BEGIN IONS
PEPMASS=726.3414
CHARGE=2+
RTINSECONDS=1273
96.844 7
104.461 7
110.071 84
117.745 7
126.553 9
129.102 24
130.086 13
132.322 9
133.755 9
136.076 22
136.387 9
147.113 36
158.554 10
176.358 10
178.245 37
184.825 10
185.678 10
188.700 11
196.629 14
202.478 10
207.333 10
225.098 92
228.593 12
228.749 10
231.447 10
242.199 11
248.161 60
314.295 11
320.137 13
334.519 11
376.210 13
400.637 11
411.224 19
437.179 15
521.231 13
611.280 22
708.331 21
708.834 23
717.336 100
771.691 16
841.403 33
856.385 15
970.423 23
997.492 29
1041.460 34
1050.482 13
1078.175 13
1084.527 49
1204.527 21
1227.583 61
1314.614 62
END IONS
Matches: {"HSE[+14.0157]SGVSTGNAYTK": 0.90}
Formula: C60H94N18O24 | Calculated mass: 1450.6688 Da | Backbone bonds with an ion: 10 of 13 | Protein: Por secretion system protein (CUB97_06895, A0A2M8M9V8) | Residues: 1125-1138 | Taxon: Prevotella intermedia | Residues the ladder does not order: G5-V6, S7-G9
Peak labels: H immonium at 110.071, y1-H2O at 129.102, y1-NH3 at 130.086, Y immonium at 136.076, y1 at 147.113, b2 at 225.098, y2 at 248.161, y3 at 411.224, b4-H2O at 437.179, b11++ at 521.231, b6 at 611.280, prec-H2O++ at 717.336, y8 at 841.403, b9 at 856.385, b10 at 970.423, y10 at 997.492, b11 at 1041.460, y11 at 1084.527, b12 at 1204.527, y12 at 1227.583, y13 at 1314.614

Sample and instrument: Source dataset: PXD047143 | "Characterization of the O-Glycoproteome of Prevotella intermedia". This one is from Prevotella intermedia ATCC 25611 = DSM 20706. Experimental condition: strain: ATCC 25611. Digestion was done with trypsin. The instrument was Orbitrap Fusion Lumos.